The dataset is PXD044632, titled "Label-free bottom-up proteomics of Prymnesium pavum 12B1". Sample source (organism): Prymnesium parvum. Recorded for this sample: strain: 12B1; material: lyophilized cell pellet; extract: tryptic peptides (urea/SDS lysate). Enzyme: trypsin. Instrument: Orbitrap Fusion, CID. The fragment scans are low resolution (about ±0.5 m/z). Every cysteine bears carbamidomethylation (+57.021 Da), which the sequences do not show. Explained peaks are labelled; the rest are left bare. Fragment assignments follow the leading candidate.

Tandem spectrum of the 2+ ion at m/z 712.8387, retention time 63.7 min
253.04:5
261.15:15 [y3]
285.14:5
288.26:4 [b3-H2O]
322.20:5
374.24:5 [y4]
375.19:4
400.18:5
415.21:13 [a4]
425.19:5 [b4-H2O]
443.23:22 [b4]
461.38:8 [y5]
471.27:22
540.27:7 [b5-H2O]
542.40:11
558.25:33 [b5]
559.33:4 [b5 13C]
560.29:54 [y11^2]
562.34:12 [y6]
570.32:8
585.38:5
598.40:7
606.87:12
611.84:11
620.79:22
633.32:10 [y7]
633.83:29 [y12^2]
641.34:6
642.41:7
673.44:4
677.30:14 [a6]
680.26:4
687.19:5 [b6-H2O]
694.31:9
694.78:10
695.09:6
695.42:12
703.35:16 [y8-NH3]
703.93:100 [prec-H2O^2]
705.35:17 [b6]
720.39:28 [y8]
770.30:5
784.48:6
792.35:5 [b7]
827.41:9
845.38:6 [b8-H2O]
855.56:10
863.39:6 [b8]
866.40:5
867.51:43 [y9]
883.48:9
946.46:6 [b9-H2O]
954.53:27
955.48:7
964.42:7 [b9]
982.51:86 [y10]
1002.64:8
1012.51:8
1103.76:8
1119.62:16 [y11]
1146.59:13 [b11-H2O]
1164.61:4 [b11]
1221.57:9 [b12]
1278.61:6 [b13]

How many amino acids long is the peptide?
14 residues.

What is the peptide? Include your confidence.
{"ASFHDFSATSLGGK": "99%"}

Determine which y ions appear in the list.
y3, y4, y5, y6, y7, y8, y9, y10, y11 and y12.

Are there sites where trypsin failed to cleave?
Count: 0.